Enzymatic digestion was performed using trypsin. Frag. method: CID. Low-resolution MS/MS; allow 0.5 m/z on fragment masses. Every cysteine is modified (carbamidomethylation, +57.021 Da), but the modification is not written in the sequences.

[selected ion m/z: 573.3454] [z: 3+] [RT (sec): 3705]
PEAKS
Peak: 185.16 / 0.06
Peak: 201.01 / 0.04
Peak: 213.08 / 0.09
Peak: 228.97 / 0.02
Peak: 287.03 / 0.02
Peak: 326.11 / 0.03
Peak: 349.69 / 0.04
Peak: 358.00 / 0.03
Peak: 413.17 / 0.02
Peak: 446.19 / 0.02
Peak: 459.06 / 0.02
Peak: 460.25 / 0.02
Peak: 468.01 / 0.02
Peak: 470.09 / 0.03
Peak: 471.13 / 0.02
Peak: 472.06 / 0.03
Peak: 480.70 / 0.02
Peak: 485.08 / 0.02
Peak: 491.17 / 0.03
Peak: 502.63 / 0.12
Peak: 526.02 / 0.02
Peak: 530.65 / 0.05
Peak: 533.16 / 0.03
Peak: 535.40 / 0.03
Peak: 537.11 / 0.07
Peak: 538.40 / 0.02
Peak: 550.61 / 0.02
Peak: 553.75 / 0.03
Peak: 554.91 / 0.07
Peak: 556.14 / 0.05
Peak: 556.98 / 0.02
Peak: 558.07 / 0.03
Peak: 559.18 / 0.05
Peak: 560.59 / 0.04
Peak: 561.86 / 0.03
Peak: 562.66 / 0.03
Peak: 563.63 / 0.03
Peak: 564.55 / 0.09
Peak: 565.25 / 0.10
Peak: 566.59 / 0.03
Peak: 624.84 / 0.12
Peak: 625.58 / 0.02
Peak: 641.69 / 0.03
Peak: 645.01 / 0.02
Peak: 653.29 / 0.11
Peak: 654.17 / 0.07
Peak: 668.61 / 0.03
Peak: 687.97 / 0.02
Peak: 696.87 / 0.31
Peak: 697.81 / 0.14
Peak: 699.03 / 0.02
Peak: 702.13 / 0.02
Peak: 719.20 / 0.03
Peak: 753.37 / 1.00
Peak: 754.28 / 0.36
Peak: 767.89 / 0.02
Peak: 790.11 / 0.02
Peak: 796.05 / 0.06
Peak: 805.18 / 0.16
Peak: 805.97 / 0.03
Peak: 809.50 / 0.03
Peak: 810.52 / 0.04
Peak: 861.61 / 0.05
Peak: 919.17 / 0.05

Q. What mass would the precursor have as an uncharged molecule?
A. M = (m/z − 1.00728) × 3 = 1717.014 Da.

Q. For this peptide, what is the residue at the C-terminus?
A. The residue is arginine (R).

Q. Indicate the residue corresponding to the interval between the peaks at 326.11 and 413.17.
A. Between the peaks lies a gap of 87.06, matching serine (S), for which the residue mass is 87.03.

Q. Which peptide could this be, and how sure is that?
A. VLISGPPIKDPEALLR
Reliability: high

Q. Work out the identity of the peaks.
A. 185.16: a2+, 213.08: b2+, 326.11: b3+, 413.17: b4+, 502.63: y14+++ or b10-NH3++, 624.84: y11++, 653.29: y12++, 696.87: y13++, 753.37: y14++

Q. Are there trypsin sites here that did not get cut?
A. 1, C-terminal to K9.

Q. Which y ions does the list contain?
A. y11, y12, y13 and y14.